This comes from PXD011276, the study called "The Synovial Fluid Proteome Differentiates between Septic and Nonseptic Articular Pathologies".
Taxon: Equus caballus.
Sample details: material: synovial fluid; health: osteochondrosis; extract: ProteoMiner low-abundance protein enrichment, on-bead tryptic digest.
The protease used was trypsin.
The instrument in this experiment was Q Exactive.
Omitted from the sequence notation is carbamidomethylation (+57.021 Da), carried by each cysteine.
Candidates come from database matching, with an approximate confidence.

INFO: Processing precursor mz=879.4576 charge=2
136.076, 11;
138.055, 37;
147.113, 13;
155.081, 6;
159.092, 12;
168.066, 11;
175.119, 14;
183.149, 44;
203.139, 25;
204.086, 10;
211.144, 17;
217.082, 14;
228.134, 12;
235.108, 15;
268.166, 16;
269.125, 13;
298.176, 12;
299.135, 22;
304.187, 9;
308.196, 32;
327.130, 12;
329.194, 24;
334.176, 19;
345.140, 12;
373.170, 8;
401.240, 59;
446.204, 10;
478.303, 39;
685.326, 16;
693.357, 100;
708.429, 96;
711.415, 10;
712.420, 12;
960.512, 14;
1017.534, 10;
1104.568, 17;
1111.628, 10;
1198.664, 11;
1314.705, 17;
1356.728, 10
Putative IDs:
1. TDVGAPISGPGIP(+15.99)GQFTK: 0.35
Measured neutral mass: 1756.901 Da
Matched peaks: 693.357 y6, 299.135 internal P(+15.99)GQ, 1314.705 y13, 1104.568 y11, 268.166 internal PGI, 217.082 b2, 960.512 y9, 147.113 y1, 228.134 internal VGA, 298.176 internal PIS, 1017.534 y10, 446.204 internal P(+15.99)GQF, 373.170 b4